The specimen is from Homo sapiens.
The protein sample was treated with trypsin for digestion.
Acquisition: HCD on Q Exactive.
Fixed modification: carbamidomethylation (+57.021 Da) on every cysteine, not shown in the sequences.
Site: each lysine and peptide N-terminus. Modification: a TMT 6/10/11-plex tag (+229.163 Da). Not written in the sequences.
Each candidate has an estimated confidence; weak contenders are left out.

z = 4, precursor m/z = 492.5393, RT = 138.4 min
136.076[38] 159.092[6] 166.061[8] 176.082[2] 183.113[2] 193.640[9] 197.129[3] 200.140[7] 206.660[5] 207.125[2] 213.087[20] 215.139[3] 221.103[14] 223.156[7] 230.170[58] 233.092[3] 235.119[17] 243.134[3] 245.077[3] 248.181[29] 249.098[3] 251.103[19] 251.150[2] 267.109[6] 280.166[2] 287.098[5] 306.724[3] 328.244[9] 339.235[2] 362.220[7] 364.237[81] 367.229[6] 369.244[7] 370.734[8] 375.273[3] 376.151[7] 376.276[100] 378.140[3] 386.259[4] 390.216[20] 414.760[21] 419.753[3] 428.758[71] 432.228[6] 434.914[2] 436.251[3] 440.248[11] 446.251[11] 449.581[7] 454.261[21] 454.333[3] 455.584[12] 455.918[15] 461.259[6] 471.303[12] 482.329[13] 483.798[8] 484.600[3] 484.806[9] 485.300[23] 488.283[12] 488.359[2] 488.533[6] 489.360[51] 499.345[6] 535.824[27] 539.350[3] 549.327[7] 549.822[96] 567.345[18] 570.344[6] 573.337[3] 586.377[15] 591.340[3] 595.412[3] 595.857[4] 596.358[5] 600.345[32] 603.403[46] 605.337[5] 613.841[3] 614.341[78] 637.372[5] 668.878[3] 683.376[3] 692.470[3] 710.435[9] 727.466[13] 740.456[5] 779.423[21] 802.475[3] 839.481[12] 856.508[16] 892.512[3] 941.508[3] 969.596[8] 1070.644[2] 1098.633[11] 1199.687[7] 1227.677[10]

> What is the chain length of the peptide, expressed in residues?
A total of 12 residues.

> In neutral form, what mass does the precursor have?
The m/z less the proton mass (1.00728), all multiplied by 4, is 1966.128 Da.

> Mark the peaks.
376.276 -> y1, 489.360 -> y2, 603.403 -> y3, 740.456 -> y4, 370.734 -> y4^2+, 193.640 -> b1^2+, 306.724 -> b3^2+, 727.466 -> b4, 364.237 -> b4^2+, 856.508 -> b5, 428.758 -> b5^2+, 969.596 -> b6, 485.300 -> b6^2+, 1098.633 -> b7, 549.822 -> b7^2+, 1227.677 -> b8, 614.341 -> b8^2+, 455.584 -> b9^3+, 586.377 -> y3-NH3, 362.220 -> y4-NH3^2+, 482.329 -> b2-NH3, 595.412 -> b3-NH3, 710.435 -> b4-NH3, 839.481 -> b5-NH3, 419.753 -> b5-H2O^2+, 605.337 -> b8-H2O^2+, 1070.644 -> a7, 1199.687 -> a8, 488.283 -> p-NH3^4+, 215.139 -> int. EI-CO, 243.134 -> int. EI, 245.077 -> int. DE, 249.098 -> int. EH-H2O, 267.109 -> int. EH, 230.170 -> cleaved tag, 455.918 -> b9^3+ 13C, 488.533 -> p-NH3^4+ 13C

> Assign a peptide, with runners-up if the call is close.
RILDEIEEHNIK [secure, 99%]

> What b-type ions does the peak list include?
b1, b3, b4, b5, b6, b7, b8 and b9.

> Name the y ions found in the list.
y1, y2, y3 and y4.